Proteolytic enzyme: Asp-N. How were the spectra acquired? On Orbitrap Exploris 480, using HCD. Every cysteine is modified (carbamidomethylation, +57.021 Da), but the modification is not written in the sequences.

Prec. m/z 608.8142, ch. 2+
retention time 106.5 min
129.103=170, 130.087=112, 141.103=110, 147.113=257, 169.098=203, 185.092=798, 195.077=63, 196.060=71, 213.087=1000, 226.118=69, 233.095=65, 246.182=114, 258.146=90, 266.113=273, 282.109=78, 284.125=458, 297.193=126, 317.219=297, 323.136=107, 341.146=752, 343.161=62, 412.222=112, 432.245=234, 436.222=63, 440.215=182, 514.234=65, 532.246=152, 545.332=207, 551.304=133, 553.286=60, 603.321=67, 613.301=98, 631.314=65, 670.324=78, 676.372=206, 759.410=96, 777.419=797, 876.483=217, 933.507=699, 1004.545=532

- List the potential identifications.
  DPAGVTMIDAVK
How sure: 99%

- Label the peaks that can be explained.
  y1 (147.11), y2 (246.18), y3 (317.22), y4 (432.25), y5 (545.33), y6 (676.37), y7 (777.42), y8 (876.48), y9 (933.51), y10 (1004.55), y11(2+) (551.30), b2 (213.09), b3 (284.13), b4 (341.15), b5 (440.22), y1-H2O (129.10), y1-NH3 (130.09), y7-H2O (759.41), b2-H2O (195.08), b3-H2O (266.11), b4-H2O (323.14), a2 (185.09), a5 (412.22), PA-CO internal (141.10), PA internal (169.10), PAG internal (226.12), TM internal (233.10), GVT internal (258.15)

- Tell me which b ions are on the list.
  b2, b3, b4 and b5.

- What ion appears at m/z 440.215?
  m/z 440.215 is labelled b5, which refers to the first 5 residues (DPAGV), charge 1+.

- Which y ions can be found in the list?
  y1, y2, y3, y4, y5, y6, y7, y8, y9, y10 and y11.

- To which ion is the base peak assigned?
  For m/z 213.087, the assignment is b2: the first 2 residues (DP), charge 1+.